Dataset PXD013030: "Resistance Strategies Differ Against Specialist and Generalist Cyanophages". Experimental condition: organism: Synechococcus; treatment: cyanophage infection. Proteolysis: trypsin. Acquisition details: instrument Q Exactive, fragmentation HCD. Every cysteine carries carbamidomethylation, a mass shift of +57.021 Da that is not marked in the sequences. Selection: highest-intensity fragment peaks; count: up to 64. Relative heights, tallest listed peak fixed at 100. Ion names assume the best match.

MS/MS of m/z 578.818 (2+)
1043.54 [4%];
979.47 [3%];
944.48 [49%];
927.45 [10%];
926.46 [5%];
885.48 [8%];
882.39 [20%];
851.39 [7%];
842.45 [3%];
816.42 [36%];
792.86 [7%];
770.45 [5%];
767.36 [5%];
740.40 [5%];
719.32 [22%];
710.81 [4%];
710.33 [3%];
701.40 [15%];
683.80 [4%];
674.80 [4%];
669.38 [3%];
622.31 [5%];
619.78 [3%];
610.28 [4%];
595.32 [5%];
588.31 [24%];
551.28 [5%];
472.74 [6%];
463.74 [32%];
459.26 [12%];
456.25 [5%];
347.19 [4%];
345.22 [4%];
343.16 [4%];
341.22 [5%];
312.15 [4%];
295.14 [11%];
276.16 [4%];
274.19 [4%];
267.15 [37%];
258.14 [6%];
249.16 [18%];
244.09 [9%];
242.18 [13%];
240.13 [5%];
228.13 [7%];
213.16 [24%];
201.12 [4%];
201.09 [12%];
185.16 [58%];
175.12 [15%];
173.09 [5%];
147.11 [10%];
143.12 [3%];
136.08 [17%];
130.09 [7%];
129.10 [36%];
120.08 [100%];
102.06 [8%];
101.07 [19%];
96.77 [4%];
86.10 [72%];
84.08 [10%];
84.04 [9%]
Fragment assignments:
175.12,y1 +R
274.19,y2 +V
345.22,y3 +A
459.26,y4 +N
588.31,y5 +E
701.40,y6 +I
816.42,y7 +D
944.48,y8 +Q
472.74,y8 2+
1043.54,y9 +V
213.16,b2 +IV
341.22,b3 +Q
456.25,b4 +D
926.46,y8-H2O
927.45,y8-NH3
463.74,y8-H2O 2+
185.16,a2
228.13,int. VQ
244.09,int. QD
343.16,int. VQD
84.04,immonium E-H2O
86.10,immonium L/I
101.07,immonium Q
102.06,immonium E
ID: IVQDIENAVR [very strong]
Elemental formula: C49H85N15O17
Theoretical neutral mass: 1155.6248 Da
Share of listed intensity explained: 50%
Bond coverage: 9 of 9
Neutral mass: 1155.621 Da
Specificity: one end was not made by the enzyme
Order taken from the database: none